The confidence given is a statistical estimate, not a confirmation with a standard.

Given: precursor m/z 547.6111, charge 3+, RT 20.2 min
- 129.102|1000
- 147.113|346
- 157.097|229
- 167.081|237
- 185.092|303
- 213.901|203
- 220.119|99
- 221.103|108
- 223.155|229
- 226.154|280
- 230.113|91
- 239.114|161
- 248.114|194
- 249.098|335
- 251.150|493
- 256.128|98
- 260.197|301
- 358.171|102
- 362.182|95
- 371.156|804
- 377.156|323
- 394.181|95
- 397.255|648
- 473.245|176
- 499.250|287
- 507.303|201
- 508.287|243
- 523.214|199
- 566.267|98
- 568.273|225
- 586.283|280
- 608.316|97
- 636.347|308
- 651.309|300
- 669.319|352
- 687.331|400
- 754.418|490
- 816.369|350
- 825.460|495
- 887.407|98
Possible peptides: {"KPSADSTEATQQHLK": 0.99}
Mods: none; Molecular formula: C68H113N21O26; Error: -3.1 ppm; Intensity explained: 79%; Bonds covered: 10 of 14; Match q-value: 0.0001; From protein: Pyruvate dehydrogenase complex protein X component, mitochondrial (PDX1, P16451); Location: 135-149; Order not fixed by the main ion series: K1-P2, A4-D5, T10-Q12
What each peak is:
- 129.102|1000 y1-H2O
- 147.113|346 y1
- 157.097|229 b3++
- 167.081|237 int PS-H2O
- 185.092|303 int PS
- 213.901|203 ?
- 220.119|99 ?
- 221.103|108 ?
- 223.155|229 int HL-CO
- 226.154|280 b2
- 230.113|91 int TQ
- 239.114|161 ?
- 248.114|194 ?
- 249.098|335 ?
- 251.150|493 int HL
- 256.128|98 int PSA
- 260.197|301 y2
- 358.171|102 int TQQ
- 362.182|95 ?
- 371.156|804 int PSAD
- 377.156|323 ?
- 394.181|95 int QQH
- 397.255|648 y3
- 473.245|176 ?
- 499.250|287 b5
- 507.303|201 y4-H2O
- 508.287|243 y4-NH3
- 523.214|199 ?
- 566.267|98 ?
- 568.273|225 b6-H2O
- 586.283|280 b6
- 608.316|97 ?
- 636.347|308 y5-NH3
- 651.309|300 ?
- 669.319|352 b7-H2O
- 687.331|400 b7
- 754.418|490 y6
- 816.369|350 b8
- 825.460|495 y7
- 887.407|98 b9

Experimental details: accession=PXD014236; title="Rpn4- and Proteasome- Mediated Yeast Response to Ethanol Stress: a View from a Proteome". Material from Saccharomyces cerevisiae was analysed. Sample details: medium: YPD. Proteins were subjected to digestion with trypsin. Instrument used: Q Exactive HF.